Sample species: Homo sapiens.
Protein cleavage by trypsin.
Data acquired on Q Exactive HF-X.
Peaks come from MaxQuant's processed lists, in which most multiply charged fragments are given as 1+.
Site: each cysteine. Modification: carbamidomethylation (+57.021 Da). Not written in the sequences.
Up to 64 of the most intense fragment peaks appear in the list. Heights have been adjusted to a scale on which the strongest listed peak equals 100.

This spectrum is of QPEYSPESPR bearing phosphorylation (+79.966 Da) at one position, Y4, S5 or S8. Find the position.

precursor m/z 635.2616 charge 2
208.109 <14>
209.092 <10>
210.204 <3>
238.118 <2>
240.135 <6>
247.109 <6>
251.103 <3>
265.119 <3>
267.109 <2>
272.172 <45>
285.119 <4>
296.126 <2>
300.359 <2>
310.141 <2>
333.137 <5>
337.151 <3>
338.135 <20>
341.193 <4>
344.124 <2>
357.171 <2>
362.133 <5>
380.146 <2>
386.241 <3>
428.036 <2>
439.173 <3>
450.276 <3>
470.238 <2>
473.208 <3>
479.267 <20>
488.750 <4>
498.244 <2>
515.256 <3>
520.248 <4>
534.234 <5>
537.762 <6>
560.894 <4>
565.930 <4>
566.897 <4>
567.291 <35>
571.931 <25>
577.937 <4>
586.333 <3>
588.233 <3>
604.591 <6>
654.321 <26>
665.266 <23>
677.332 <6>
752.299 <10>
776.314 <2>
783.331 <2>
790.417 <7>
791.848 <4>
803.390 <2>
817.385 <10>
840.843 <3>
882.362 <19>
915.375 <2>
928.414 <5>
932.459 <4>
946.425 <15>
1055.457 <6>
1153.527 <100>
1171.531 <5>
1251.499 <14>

The assignment to S8 agrees with y(5)^2 at 333.137, y(3) at 439.173 and y(5) at 665.266, while the assignment to S5 does not. The signal assigned to y(5)^2 at 333.137, y(5) at 665.266 and y(6) at 752.299 is compatible with S8 and not with Y4. S8 bears the modification, and the peptide is QPEYSPES(+79.97)PR.

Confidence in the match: 99%
Fragment ions: 208.11 is b(2)-H2O | 209.09 is b(2)-NH3 | 251.10 is internal YS | 272.17 is y(2) | 333.14 is y(5)^2 | 337.15 is b(3)-H2O | 338.14 is b(3)-NH3 | 341.19 is y(3)-H3PO4 | 362.13 is internal EYS-H2O | 380.15 is internal EYS | 439.17 is y(3) | 470.24 is y(4)-H3PO4 | 567.29 is y(5)-H3PO4 | 588.23 is b(5)-NH3 | 654.32 is y(6)-H3PO4 | 665.27 is y(5) | 752.30 is y(6) | 817.39 is y(7)-H3PO4 | 946.43 is y(8)-H3PO4